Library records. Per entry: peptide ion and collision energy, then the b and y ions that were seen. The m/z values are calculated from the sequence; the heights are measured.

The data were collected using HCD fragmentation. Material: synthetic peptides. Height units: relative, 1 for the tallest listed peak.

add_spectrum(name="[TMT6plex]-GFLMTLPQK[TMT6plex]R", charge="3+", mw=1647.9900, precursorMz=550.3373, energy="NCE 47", mzs=np.array([175.119,287.192,379.248,434.260,435.790,532.377,547.344,608.376,678.385,757.488,779.432,870.572,892.516,971.620,1102.660,1215.745]), intensities=np.array([0.42,0.29,0.10,0.70,0.02,0.04,1.00,0.03,0.56,0.27,0.27,0.06,0.05,0.07,0.07,0.03]), ion=["y1+","b1+","y4++","b2+","y5++","y2+","b3+","y8++","b4+","y4+","b5+","y5+","b6+","y6+","y7+","y8+"])

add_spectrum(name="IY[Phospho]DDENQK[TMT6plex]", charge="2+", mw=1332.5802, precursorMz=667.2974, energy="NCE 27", mzs=np.array([357.121,376.276,472.148,504.334,587.175,610.755,618.377,716.217,747.420,830.260,862.447,958.319,977.474,1220.503]), intensities=np.array([1.00,0.83,0.35,0.46,0.37,0.06,0.61,0.20,0.23,0.09,0.27,0.11,0.59,0.12]), ion=["b2+","y1+","b3+","y2+","b4+","y7++","y3+","b5+","y4+","b6+","y5+","b7+","y6+","y7+"])

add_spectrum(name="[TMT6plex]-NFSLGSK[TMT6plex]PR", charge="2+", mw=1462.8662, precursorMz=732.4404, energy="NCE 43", mzs=np.array([175.119,272.172,344.213,491.282,578.314,596.858,629.430,645.385,691.398,716.462,748.419,773.483,835.451,886.567,973.599,1120.668]), intensities=np.array([0.46,0.43,1.00,0.34,0.45,0.15,0.09,0.08,0.18,0.06,0.12,0.23,0.19,0.15,0.31,0.29]), ion=["y1+","y2+","b1+","b2+","b3+","b7++","y3+","b8++","b4+","y4+","b5+","y5+","b6+","y6+","y7+","y8+"])

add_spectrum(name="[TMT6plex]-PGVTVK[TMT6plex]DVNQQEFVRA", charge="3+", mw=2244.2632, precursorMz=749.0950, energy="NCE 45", mzs=np.array([246.156,345.224,384.244,483.313,492.293,520.847,578.361,584.361,621.336,627.895,683.429,684.916,748.945,812.975,877.496,991.496,1090.564,1205.591]), intensities=np.array([0.15,0.12,0.62,0.58,0.46,0.25,1.00,0.61,0.12,0.24,0.19,0.34,0.16,0.09,0.19,0.14,0.67,0.19]), ion=["y2+","y3+","b2+","b3+","y4+","b6++","b7++","b4+","y5+","b8++","b5+","b9++","b10++","b11++","b12++","y8+","y9+","y10+"])

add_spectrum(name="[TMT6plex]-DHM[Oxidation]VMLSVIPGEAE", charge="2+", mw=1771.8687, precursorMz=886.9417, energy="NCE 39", mzs=np.array([148.060,219.098,345.197,348.140,405.162,482.256,502.214,530.262,629.291,713.375,728.360,859.400,972.484,1059.516,1158.585]), intensities=np.array([0.32,0.41,1.00,0.03,0.07,1.00,0.88,0.12,0.08,0.14,0.12,0.32,0.10,0.17,0.07]), ion=["y1+","y2+","b1+","y3+","y4+","b2+","y5+","b7++","b3+","b11++","b4+","b5+","b6+","b7+","b8+"])

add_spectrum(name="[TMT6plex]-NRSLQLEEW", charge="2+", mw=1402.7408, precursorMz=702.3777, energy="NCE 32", mzs=np.array([205.097,334.140,350.719,414.748,471.290,500.314,535.811,600.333,700.430,828.489,941.573,1060.542,1070.616,1199.658]), intensities=np.array([0.21,0.03,0.03,0.26,0.16,0.03,0.75,1.00,0.10,0.14,0.12,0.05,0.30,0.20]), ion=["y1+","y2+","b4++","b5++","b6++","b2+","b7++","b8++","b4+","b5+","b6+","y8+","b7+","b8+"])